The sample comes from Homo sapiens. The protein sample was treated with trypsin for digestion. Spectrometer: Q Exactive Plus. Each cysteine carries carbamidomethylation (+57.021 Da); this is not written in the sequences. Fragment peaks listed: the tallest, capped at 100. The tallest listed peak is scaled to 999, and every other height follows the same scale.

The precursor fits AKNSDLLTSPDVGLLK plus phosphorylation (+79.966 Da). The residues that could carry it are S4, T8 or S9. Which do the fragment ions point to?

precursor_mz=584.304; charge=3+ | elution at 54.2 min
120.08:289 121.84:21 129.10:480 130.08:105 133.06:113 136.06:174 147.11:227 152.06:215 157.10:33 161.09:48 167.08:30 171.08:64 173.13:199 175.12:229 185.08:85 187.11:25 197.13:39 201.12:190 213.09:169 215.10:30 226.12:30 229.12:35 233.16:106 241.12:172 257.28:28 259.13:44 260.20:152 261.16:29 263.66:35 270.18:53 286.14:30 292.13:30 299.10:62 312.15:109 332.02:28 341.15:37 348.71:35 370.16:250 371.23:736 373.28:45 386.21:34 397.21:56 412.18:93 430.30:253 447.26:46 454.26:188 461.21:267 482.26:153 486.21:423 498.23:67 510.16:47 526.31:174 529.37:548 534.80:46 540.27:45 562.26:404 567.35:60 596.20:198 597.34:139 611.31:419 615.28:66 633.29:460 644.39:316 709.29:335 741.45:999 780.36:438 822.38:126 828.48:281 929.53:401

Ion evidence (b_5 at 596.20, b_6 at 709.29 and y_9 at 929.53) fits S4, not T8. On the basis of b_6 at 709.29, y_8 at 828.48 and y_9 at 929.53, the site that fits is S4, not S9. AKNS(ph)DLLTSPDVGLLK, modified at S4.

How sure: 99%
Fragment matches:
129.10: y_1-H2O
130.08: y_1-NH3
147.11: y_1
157.10: int(VG)
187.11: int(DV-CO)
201.12: int(DL-CO)
213.09: int(PD)
215.10: int(DV)
229.12: int(DL)
260.20: y_2
270.18: int(VGL)
312.15: int(PDV)
371.23: y_7 2+
373.28: y_3
430.30: y_4
482.26: int(PDVGL)
498.23: b_5-H3PO4
510.16: int(NS(ph)DL)
529.37: y_5
596.20: b_5
611.31: b_6-H3PO4
644.39: y_6
709.29: b_6
741.45: y_7
822.38: b_7
828.48: y_8
929.53: y_9